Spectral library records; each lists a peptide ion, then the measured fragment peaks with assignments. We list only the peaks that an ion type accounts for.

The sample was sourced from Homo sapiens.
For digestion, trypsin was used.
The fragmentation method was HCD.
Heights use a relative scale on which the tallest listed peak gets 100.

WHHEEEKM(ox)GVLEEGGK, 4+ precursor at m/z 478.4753
147.113 Th / 31.8 y(1)
159.092 Th / 65.1 Imm-W
186.123 Th / 14.5 y(2)-H2O
186.597 Th / 5.9 y(4)-H2O^2+
204.134 Th / 27.6 y(2)
261.156 Th / 89.7 y(3)
316.665 Th / 13.8 y(6)^2+
324.145 Th / 38.8 b(2)
372.187 Th / 56.2 y(4)-H2O
390.199 Th / 71.0 y(4)
461.204 Th / 25.0 b(3)
501.230 Th / 65.0 y(5)-H2O
519.241 Th / 97.9 y(5)
575.601 Th / 20.4 y(15)^3+
590.748 Th / 11.4 b(9)^2+
631.768 Th / 14.2 b(10)-NH3^2+
632.328 Th / 100.0 y(6)
640.280 Th / 28.0 b(10)^2+
788.417 Th / 19.2 y(8)
848.334 Th / 15.1 b(6)
Assignment confidence: 0.99

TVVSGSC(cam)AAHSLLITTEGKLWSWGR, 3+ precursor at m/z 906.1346
102.056 Th / 3.5 Imm-E
110.072 Th / 12.9 Imm-H
133.043 Th / 3.4 Imm-C(cam)
159.092 Th / 9.9 Imm-W
169.097 Th / 4.9 int(VS-H2O)
173.129 Th / 100.0 a(2)
175.119 Th / 11.1 y(1)
183.112 Th / 4.1 b(2)-H2O
186.123 Th / 6.3 int(GK)
187.107 Th / 5.9 int(VS)
187.144 Th / 3.1 int(IT-CO)
197.129 Th / 3.6 int(IT-H2O)
199.181 Th / 3.8 int(LL-CO)
201.124 Th / 68.0 b(2)
215.139 Th / 4.2 int(IT)
225.099 Th / 3.6 int(HS)
227.176 Th / 3.0 int(LL)
232.140 Th / 5.2 y(2)
300.193 Th / 5.7 b(3)
418.221 Th / 4.8 y(3)
505.253 Th / 11.7 y(4)
691.330 Th / 19.0 y(5)
804.417 Th / 18.1 y(6)
933.505 Th / 4.1 y(16)-H2O^2+
942.511 Th / 6.3 y(16)^2+
952.434 Th / 4.3 b(10)-H2O
970.445 Th / 4.4 b(10)
989.533 Th / 14.4 y(8)
1013.528 Th / 3.1 b(20)^2+
1118.579 Th / 6.8 y(9)
1209.110 Th / 6.8 y(22)^2+
1209.604 Th / 11.4 y(22)^2+ isotope
1219.625 Th / 8.9 y(10)
1258.651 Th / 5.1 y(23)^2+
1320.670 Th / 14.1 y(11)
1321.672 Th / 14.2 y(11) isotope
1433.763 Th / 8.8 y(12)
1546.826 Th / 6.0 y(13)
1659.933 Th / 4.4 y(14)
1746.958 Th / 3.8 y(15)
Assignment confidence: 0.99

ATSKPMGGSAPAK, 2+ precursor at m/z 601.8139
129.102 Th / 95.9 y(1)-H2O
130.086 Th / 8.0 y(1)-NH3
141.102 Th / 4.4 int(AP-CO)
145.097 Th / 5.7 a(2)
147.113 Th / 15.8 y(1)
155.082 Th / 6.4 b(2)-H2O
159.077 Th / 1.5 int(SA)
169.097 Th / 5.9 int(AP)
173.092 Th / 4.7 b(2)
198.124 Th / 15.9 int(SK-H2O)
200.140 Th / 3.0 y(2)-H2O
201.106 Th / 3.9 int(PM-CO)
216.098 Th / 2.3 int(GSA)
216.134 Th / 57.4 int(SK)
218.150 Th / 7.5 y(2)
229.100 Th / 3.0 int(PM)
242.114 Th / 8.5 b(3)-H2O
286.122 Th / 1.6 int(PMG)
297.192 Th / 12.7 y(3)-H2O
299.172 Th / 1.6 int(TSK-H2O)
315.203 Th / 45.7 y(3)
317.182 Th / 4.9 int(TSK)
327.166 Th / 1.7 int(SAPA)
343.143 Th / 4.4 int(PMGG)
370.207 Th / 2.9 b(4)-H2O
386.240 Th / 8.5 y(4)
388.219 Th / 1.6 b(4)
400.191 Th / 1.3 b(9)-H2O^2+
408.207 Th / 6.9 y(9)^2+
430.175 Th / 3.4 int(PMGGS)
463.250 Th / 1.3 y(10)-H2O^2+
463.745 Th / 1.3 y(10)-NH3^2+
467.260 Th / 1.2 b(5)-H2O
472.255 Th / 5.3 y(10)^2+
473.272 Th / 2.3 y(5)
485.270 Th / 1.0 b(5)
501.212 Th / 16.1 int(PMGGSA)
515.772 Th / 1.2 y(11)^2+
530.294 Th / 3.8 y(6)
566.296 Th / 1.5 y(12)^2+
587.315 Th / 13.7 y(7)
616.311 Th / 1.4 b(6)
718.355 Th / 12.7 y(8)
730.356 Th / 1.2 b(8)
797.397 Th / 5.2 y(9)-H2O
799.377 Th / 2.4 b(9)-H2O
815.408 Th / 100.0 y(9)
817.384 Th / 1.9 b(9)
860.427 Th / 1.3 a(10)
870.413 Th / 3.3 b(10)-H2O
888.425 Th / 5.4 b(10)
1030.535 Th / 6.4 y(11)
Assignment confidence: 0.99